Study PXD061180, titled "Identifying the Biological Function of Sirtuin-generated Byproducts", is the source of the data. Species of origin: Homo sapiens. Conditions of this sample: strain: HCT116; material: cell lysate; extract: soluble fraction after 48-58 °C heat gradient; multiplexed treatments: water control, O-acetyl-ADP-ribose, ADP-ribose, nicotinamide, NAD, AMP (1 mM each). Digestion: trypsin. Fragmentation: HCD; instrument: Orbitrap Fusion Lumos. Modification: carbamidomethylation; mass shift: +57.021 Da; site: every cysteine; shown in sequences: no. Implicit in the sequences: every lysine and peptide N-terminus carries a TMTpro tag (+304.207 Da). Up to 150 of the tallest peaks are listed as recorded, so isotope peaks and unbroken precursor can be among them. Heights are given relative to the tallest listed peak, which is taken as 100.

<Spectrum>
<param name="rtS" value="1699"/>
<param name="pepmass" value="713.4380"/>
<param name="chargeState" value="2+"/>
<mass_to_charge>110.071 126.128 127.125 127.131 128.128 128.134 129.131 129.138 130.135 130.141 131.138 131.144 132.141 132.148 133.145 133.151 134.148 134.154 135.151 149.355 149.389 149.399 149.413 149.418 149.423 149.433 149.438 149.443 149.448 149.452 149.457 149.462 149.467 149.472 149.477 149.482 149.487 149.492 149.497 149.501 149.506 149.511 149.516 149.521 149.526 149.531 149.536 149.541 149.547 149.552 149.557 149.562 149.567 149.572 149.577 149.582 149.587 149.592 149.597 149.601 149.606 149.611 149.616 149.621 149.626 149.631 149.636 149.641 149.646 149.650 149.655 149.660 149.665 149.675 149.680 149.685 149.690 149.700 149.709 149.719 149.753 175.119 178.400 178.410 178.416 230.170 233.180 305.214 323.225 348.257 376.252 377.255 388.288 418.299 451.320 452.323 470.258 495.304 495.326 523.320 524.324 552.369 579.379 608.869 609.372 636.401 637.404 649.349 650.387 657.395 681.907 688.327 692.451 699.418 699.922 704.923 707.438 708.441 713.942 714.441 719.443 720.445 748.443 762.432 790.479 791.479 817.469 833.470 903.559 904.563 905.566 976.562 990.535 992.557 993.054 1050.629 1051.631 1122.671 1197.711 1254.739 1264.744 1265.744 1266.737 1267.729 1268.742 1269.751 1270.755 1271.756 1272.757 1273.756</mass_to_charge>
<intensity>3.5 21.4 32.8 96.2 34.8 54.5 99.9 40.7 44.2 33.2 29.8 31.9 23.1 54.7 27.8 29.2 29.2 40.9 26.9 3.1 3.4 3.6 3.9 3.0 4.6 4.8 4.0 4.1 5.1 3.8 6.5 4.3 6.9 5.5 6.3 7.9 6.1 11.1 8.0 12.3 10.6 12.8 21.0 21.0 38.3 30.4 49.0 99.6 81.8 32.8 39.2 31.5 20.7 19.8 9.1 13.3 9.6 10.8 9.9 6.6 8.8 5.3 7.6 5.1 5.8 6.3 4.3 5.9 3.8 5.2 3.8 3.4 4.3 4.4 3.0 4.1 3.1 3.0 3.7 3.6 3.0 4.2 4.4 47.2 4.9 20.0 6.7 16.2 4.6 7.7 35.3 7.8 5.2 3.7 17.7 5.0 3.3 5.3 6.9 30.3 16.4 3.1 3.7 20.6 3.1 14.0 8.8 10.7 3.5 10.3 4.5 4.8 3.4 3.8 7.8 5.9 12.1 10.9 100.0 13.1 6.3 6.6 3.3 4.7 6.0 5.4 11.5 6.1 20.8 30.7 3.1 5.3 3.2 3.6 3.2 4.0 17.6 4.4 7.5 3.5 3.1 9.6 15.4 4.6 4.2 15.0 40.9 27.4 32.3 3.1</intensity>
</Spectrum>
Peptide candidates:
1. AFPVAGQK 80%
2. other 20%
Explained peaks: reporter ion at 126.128, reporter ion at 127.125, reporter ion at 127.131, reporter ion at 128.128, reporter ion at 128.134, reporter ion at 129.131, reporter ion at 129.138, reporter ion at 130.135, reporter ion at 130.141, reporter ion at 131.138, reporter ion at 131.144, reporter ion at 132.141, reporter ion at 132.148, reporter ion at 133.145, reporter ion at 133.151, reporter ion at 134.148, reporter ion at 134.154, reporter ion at 135.151, intact tag at 305.214, a1 at 348.257, b1 at 376.252, b1 M+1 at 377.255, y1 at 451.320, y1 M+1 at 452.323, a2 at 495.326, b2 at 523.320, b2 M+1 at 524.324, y2 at 579.379, y3 at 636.401, y3 M+1 at 637.404, parent-NH3(2+) at 704.923, y4 at 707.438, y4 M+1 at 708.441, b4 at 719.443, b5 at 790.479, b5 M+1 at 791.479, y6 at 903.559, y7 at 1050.629